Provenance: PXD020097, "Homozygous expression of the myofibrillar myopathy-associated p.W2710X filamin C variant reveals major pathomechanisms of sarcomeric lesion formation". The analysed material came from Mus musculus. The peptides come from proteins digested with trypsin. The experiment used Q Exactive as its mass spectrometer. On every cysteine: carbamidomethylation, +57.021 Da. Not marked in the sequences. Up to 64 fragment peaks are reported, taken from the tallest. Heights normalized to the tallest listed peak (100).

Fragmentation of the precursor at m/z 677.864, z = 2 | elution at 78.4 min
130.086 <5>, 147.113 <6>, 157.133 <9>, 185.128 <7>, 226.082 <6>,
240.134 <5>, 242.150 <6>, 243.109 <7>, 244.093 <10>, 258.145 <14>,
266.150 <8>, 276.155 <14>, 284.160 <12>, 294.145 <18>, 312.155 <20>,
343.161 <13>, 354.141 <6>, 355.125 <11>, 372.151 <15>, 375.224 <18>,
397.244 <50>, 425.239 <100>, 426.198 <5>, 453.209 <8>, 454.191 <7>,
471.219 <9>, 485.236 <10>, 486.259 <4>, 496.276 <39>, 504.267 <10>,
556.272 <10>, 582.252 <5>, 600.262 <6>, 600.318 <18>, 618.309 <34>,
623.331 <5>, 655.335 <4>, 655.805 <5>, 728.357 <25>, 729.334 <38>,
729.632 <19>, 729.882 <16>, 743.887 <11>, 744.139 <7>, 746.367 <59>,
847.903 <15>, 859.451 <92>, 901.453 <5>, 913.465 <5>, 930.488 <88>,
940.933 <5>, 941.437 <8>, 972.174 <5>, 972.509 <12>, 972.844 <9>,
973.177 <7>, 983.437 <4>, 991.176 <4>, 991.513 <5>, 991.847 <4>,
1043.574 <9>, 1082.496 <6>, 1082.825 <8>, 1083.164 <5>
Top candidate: (pyro)-QSILAIQNEVEK
Match confidence: 99%
PTMs: cyclisation to pyroglutamate on the N-terminus | Molecular formula: C59H99N15O21 | Backbone bonds with an ion: 9 of 11 | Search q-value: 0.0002 | From protein: Alpha-actinin-2 (Actn2, Q9JI91) | Species: Mus musculus | Measured neutral mass: 1353.713 Da | Stretches of unproven order: Q1-I3
Assigned peaks: b4 at 425.239 | y7 at 859.451 | y8 at 930.488 | y6 at 746.367 | a4 at 397.244 | b5 at 496.276 | y6-NH3 at 729.334 | y5 at 618.309 | y6-H2O at 728.357 | b3 at 312.155 | b3-H2O at 294.145 | y3 at 375.224 | QNE internal at 372.151 | y2-H2O at 258.145 | y2 at 276.155 | NEV internal at 343.161 | a3 at 284.160 | NE internal at 244.093 | y4 at 504.267 | IQNE internal at 485.236 | QNEV internal at 471.219 | y9 at 1043.574 | LA-CO internal at 157.133 | QN internal at 243.109 | LA internal at 185.128 | QNE-H2O internal at 354.141 | IQ internal at 242.150 | y1 at 147.113 | NE-H2O internal at 226.082 | y8-NH3 at 913.465 | y1-NH3 at 130.086 | y4-H2O at 486.259